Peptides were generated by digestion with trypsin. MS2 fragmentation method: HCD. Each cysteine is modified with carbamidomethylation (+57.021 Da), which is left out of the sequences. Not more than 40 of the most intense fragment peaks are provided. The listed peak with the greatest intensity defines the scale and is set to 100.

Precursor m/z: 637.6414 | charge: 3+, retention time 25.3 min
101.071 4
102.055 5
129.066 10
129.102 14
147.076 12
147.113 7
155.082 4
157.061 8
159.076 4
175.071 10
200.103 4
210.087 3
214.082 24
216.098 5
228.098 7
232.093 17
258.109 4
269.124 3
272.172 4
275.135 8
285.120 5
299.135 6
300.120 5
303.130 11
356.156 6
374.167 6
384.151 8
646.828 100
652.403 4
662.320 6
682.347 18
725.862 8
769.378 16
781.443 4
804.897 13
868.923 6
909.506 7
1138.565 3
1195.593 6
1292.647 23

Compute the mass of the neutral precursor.
(m/z − 1.00728) × 3 = 1909.902 Da.

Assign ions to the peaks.
y1 +K (147.113); y5 (652.403); y6 +E (781.443); y8 +GA (909.506); y11 +GGD (1138.565); y12 +G (1195.593); y13 +P (1292.647); y13(2+) (646.828); y14(2+) +A (682.347); y15(2+) +S (725.862); y16(2+) +S (769.378); y17(2+) +A (804.897); y19(2+) +GA (868.923); b2 +SS (175.071); b3 +G (232.093); b4 +A (303.130); b5 +A (374.167); y1-H2O (129.102); b2-H2O (157.061); b3-H2O (214.082); b4-H2O (285.120); b5-H2O (356.156); a2 (147.076); a4 (275.135); int(GA-CO) (101.071); int(GA) (129.066); int(PG) (155.082); int(AS) (159.076); int(GAA) (200.103); int(SGA) (216.098); int(GAE) (258.109); int(PGGG) (269.124); int(PGGGD) (384.151); imm E (102.055)

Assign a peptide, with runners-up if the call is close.
1. SSGAASSAPGGGDGAEYKTLK [confident]

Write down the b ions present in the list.
b2, b3, b4 and b5.

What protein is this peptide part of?
RNA-binding protein 15 (RBM15, Q96T37), residues 153 to 173.

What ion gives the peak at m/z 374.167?
What appears at m/z 374.167 is b5, namely the first 5 residues (SSGAA), charge 1+.

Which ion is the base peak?
What appears at m/z 646.828 is y13(2+), namely the last 13 residues (PGGGDGAEYKTLK), charge 2+.